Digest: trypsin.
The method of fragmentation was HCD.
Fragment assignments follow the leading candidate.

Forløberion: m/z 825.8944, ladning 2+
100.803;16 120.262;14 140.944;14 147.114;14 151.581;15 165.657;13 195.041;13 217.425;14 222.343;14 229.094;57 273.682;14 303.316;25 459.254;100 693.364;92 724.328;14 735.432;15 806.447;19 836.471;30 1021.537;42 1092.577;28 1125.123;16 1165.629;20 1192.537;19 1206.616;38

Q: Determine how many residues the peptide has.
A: A total of 15 residues.

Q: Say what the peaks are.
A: 147.114 y1, 459.254 y4, 693.364 y6, 806.447 y7, 1021.537 y9, 1092.577 y10, 1206.616 y11, 229.094 b2, 1192.537 b11

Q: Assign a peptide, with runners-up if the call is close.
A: NNSENASQLPHPSQK (prob. 0.99)

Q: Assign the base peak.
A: The peak at m/z 459.254 is the ion y4, which here means the last 4 residues (PSQK), charge 1+.

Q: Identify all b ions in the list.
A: b2 and b11.